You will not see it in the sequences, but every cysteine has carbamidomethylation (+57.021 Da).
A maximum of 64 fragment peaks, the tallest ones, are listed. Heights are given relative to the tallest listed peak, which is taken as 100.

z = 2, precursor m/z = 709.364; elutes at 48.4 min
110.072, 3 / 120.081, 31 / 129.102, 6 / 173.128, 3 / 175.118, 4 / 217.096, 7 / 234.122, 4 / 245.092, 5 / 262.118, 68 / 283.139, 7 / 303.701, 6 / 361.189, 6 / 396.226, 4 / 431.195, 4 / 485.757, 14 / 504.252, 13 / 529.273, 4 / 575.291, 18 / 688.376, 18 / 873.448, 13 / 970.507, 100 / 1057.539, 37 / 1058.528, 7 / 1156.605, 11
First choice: FNVSPGQLASGNAR - 99%
Molecular formula: C60H96N20O20
Share of listed intensity explained: 93%
Backbone bonds with an ion: 9 of 13
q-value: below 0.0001
Protein match: CDP-archaeol synthase (IGS65_000770, A0AAX1K2P5)
Protein's organism: Streptococcus mutans
Annotated peaks:
imm(F): 120.081
y1: 175.118
a2: 234.122
b2-NH3: 245.092
b2: 262.118
internal-PGQ: 283.139
b3: 361.189
internal-PGQL: 396.226
b4-NH3: 431.195
y10^2: 485.757
y5: 504.252
y11^2: 529.273
y6: 575.291
y7: 688.376
y9: 873.448
y10: 970.507
y11: 1057.539
b11: 1058.528
y12: 1156.605

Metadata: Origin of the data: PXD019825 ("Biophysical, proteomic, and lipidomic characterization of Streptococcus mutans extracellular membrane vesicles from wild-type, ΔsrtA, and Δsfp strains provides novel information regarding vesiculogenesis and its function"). Sample origin: Streptococcus mutans serotype C. Experimental condition: material: cytoplasmic membrane; medium: Terleckyj defined medium; genotype: srtA deletion. Protein cleavage by trypsin. Spectrometer: Q Exactive HF.